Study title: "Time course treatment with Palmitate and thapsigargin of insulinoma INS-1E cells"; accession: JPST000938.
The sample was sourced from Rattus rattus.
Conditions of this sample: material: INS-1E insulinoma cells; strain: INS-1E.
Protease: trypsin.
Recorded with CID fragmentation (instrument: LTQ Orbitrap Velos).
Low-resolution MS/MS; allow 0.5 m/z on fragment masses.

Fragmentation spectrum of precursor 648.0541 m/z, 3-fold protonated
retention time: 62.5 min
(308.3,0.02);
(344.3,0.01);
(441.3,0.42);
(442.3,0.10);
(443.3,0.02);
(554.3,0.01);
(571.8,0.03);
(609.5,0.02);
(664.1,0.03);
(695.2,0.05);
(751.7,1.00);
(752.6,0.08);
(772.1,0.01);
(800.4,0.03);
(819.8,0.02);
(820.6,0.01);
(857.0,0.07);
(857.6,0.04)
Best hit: [+304.2054]-YFIDK[+304.2054]LLPPID, 90%
PTMs: an iTRAQ 8-plex tag on the N-terminus and an iTRAQ 8-plex tag on K5
Calculated monoisotopic mass: 1941.1437 Da
Error: -1.6 ppm
Intensity explained: 83%
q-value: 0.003
From protein: Acyl-protein thioesterase 1 (Lypla1, P70470)
Ions assigned: b2++ (308.3) | y3+ (344.3) | y4+ (441.3) | y4+ 13C (442.3) | b6++ (695.2) | b7++ (751.7) | b8++ (800.4)